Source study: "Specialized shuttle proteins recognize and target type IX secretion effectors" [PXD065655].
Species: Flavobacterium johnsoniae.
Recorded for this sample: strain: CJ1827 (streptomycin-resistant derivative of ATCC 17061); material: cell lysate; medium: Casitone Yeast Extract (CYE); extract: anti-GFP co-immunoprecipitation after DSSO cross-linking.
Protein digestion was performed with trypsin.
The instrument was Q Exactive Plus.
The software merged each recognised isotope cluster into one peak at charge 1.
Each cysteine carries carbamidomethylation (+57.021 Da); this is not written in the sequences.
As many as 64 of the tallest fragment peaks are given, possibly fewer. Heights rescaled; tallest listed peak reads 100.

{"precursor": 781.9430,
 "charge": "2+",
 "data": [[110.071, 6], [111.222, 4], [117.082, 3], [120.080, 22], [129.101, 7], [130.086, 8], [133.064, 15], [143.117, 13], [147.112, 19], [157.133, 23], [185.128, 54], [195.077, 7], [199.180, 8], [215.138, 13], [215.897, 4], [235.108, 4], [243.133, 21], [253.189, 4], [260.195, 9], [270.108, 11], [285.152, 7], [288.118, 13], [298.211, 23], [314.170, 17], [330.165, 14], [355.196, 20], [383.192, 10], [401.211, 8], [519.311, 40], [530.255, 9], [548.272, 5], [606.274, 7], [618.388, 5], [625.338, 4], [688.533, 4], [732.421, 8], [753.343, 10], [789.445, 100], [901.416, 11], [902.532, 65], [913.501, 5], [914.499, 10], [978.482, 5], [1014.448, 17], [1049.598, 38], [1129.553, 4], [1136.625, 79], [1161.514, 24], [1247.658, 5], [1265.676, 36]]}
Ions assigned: 147.112 [y1+ +K], 260.195 [y2+ +L], 519.311 [y5+ +GTT], 618.388 [y6+ +V], 732.421 [y7+ +N], 789.445 [y8+ +G], 902.532 [y9+ +L], 1049.598 [y10+ +F], 1136.625 [y11+ +S], 1265.676 [y12+ +E], 185.128 [b2+ +LA], 298.211 [b3+ +L], 129.101 [y1-H2O+], 130.086 [y1-NH3+], 1247.658 [y12-H2O+], 157.133 [a2+], 215.138 [TL internal], 235.108 [SF internal], 243.133 [LE internal], 285.152 [LGN internal], 314.170 [ALE internal], 330.165 [LES internal], 120.080 [immonium F]
Peptide call: LALESFLGNVGTTLK
Confidence: confident, 99%
Mods: none | Molecular formula: C71H119N17O22 | Theoretical neutral mass: 1561.8716 Da | Precursor mass error: -0.1 ppm | Cleavages seen: 11 of 14 | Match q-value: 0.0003 | Measured neutral mass: 1561.871 Da